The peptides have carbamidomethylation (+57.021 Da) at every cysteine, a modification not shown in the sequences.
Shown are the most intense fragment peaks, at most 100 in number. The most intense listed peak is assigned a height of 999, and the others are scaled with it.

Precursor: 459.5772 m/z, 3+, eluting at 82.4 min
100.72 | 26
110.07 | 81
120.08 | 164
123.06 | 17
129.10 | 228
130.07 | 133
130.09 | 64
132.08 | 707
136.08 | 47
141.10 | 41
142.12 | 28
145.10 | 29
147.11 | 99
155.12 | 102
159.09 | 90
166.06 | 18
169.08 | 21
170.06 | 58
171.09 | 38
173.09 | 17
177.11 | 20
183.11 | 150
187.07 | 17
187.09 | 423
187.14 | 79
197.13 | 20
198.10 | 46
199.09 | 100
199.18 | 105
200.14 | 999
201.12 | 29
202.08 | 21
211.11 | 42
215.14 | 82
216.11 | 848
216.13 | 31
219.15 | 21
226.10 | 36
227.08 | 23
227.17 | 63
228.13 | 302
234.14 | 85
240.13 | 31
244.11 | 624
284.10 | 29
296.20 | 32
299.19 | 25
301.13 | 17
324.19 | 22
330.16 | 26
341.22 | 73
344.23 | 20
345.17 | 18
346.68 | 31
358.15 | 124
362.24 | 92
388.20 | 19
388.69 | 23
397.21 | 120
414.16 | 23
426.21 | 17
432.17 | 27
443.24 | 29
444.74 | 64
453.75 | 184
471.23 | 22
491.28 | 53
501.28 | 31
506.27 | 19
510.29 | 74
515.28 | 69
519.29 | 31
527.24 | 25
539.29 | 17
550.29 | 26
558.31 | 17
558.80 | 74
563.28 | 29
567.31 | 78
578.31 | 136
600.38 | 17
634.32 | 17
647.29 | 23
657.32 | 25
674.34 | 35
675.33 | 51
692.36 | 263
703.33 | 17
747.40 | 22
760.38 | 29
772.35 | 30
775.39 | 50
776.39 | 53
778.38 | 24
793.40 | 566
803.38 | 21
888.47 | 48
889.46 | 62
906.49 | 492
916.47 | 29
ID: GWNILTNSEKSK
Probability correct: 0.99
Other contenders: none in contention
Modified residues: none
Error: +0.1 ppm
Source protein: NADH-ubiquinone oxidoreductase 75 kDa subunit, mitochondrial (NDUFS1, P28331)
Protein positions: 99-110
Order taken from the database: G1-W2
Peak identities: y1-H2O 129.10; y1-NH3 130.09; y1 147.11; Imm-W 159.09; internal LT-CO 187.14; internal LT-H2O 197.13; internal IL-CO 199.18; internal NI-CO 200.14; internal NS 202.08; internal LT 215.14; a2 216.11; y2-H2O 216.13; b2-H2O 226.10; internal IL 227.17; internal NI 228.13; y2 234.14; b2 244.11; internal WN 301.13; a3 330.16; internal NIL 341.22; y3-H2O 344.23; internal SEK 345.17; y6^2+ 346.68; b3 358.15; y3 362.24; y7-H2O^2+ 388.20; y7-NH3^2+ 388.69; y7^2+ 397.21; internal TNSE 432.17; a4 443.24; y8-H2O^2+ 444.74; y8^2+ 453.75; b4 471.23; y4 491.28; y9-H2O^2+ 501.28; y9^2+ 510.29; y10-H2O^2+ 558.31; y10-NH3^2+ 558.80; b10-H2O^2+ 563.28; y10^2+ 567.31; y5 578.31; y6-H2O 674.34; y6-NH3 675.33; y6 692.36; y7-H2O 775.39; y7 793.40; y8-H2O 888.47; y8-NH3 889.46; y8 906.49

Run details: This one is from Homo sapiens. Experimental condition: material: brain; extract: sarkosyl-insoluble fraction; clinical group: Parkinson's disease; method: label-free LC-MS/MS, Q Exactive Plus. Cleavage enzyme: trypsin. These are HCD spectra.